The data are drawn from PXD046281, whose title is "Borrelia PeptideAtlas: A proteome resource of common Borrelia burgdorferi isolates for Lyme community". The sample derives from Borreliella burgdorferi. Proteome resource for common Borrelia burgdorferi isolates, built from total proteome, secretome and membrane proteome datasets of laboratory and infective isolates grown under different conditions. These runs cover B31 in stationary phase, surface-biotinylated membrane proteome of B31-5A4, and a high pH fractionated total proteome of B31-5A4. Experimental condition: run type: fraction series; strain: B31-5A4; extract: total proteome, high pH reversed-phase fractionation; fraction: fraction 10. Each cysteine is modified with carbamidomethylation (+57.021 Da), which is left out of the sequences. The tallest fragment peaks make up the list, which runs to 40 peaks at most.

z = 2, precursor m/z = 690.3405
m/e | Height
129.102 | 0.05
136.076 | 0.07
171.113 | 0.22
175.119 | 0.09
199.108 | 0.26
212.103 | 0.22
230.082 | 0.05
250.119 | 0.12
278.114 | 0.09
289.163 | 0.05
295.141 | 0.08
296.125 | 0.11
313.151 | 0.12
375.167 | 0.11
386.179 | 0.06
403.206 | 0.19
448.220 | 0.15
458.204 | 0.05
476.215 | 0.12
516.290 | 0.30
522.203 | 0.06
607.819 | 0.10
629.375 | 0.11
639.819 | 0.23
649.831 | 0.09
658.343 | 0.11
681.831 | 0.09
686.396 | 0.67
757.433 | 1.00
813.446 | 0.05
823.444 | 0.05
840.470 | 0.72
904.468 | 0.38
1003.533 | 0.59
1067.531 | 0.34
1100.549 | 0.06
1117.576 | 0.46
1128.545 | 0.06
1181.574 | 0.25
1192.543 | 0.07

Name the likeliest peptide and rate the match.
1. TPNYM[+15.9949]AGIINNR (99%)

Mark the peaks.
* 175.119 = y1
* 289.163 = y2
* 403.206 = y3
* 516.290 = y4
* 629.375 = y5
* 686.396 = y6
* 757.433 = y7
* 904.468 = y8
* 1067.531 = y9
* 1181.574 = y10
* 639.819 = y11(2+)
* 199.108 = b2
* 313.151 = b3
* 476.215 = b4
* 386.179 = y3-17
* 840.470 = y8-64
* 1003.533 = y9-64
* 1117.576 = y10-64
* 607.819 = y11-64(2+)
* 295.141 = b3-18
* 296.125 = b3-17
* 458.204 = b4-18
* 171.113 = a2
* 448.220 = a4
* 658.343 = precursor-64(2+)
* 681.831 = precursor-17(2+)
* 212.103 = int PN
* 250.119 = int NY-28
* 278.114 = int NY
* 375.167 = int PNY
* 522.203 = int PNYM[+15.9949]
* 136.076 = immonium Y

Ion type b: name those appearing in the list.
b2, b3 and b4.

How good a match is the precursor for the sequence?
With a calculated m/z of 690.3404, the error comes to +0.1 ppm.

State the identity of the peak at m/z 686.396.
m/z 686.396 is assigned as y6, that is, the last 6 residues (GIINNR), charge 1+.